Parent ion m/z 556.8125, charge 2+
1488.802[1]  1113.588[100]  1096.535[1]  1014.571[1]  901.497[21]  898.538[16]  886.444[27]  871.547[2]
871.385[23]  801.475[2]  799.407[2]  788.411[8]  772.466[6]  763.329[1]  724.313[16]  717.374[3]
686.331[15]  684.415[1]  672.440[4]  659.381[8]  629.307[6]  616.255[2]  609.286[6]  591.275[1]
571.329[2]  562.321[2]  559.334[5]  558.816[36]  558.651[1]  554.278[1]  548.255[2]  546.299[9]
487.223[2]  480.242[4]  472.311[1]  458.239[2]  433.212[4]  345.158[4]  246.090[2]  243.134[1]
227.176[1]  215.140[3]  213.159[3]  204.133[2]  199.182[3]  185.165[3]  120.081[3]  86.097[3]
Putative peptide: LISIGPEMPR
Match confidence: 90%
Monoisotopic mass: 1111.6060 Da | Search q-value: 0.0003 | Precursor neutral mass: 1111.610 Da
Fragment annotation:
86.10: immonium L/I
199.18: a_2
227.18: b_2
629.31: y_5
686.33: y_6
799.41: y_7
886.44: y_8

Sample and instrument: Sample species: Pseudomonas fluorescens. Pseudomonas fluorescens isolates from an apple packhouse that inhibit Listeria on solid media were profiled by whole-cell lysate proteomics to compare secretion system proteins, especially the type VI secretion system, among strains. Four strains were analysed. Sample conditions: material: cells; medium: BHI broth; time: 24 h growth; extract: whole-cell lysate, tryptic digest. Protein cleavage by trypsin. Spectra were acquired on TripleTOF 6600.